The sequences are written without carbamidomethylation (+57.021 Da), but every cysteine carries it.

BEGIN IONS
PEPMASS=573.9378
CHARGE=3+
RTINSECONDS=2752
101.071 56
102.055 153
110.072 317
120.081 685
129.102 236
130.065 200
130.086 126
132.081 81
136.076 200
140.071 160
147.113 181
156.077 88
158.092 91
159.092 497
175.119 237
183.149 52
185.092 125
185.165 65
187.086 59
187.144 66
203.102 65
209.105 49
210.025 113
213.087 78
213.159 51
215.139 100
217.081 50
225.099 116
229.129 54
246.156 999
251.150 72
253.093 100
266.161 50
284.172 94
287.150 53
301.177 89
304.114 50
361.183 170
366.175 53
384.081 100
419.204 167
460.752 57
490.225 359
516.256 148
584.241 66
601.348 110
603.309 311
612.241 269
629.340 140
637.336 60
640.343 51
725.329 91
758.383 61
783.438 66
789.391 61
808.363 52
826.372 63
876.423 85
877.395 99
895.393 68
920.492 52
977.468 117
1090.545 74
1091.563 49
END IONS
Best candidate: ETFN(deam)HLTSWLEDAR (99%)
Elemental formula: C76H110N20O26 | Precursor mass error: +0.9 ppm | Share of listed intensity explained: 60% | Source protein: Ras-related protein Rab-2B (RAB2B, Q8WUD1) | Position in protein: 92-105 | Species: Homo sapiens | Observed mass: 1718.792 Da
Labelled peaks:
102.055  a1
110.072  imm(H)
120.081  imm(F)
158.092  y1-NH3
159.092  imm(W)
175.119  y1
187.144  int(LT-CO)
203.102  a2
213.087  b2-H2O
215.139  int(LT)
225.099  int(N(deam)H-CO)
229.129  y2-NH3
246.156  y2
251.150  int(HL)
253.093  int(N(deam)H)
361.183  y3
366.175  int(N(deam)HL)
490.225  y4
603.309  y5
612.241  b5-H2O
725.329  b6-H2O
789.391  y6
826.372  b7-H2O
876.423  y7
977.468  y8
1090.545  y9

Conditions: Species of origin: Homo sapiens. Sample details: material: ejaculated spermatozoa. Digested with trypsin. Fragmentation was carried out by HCD.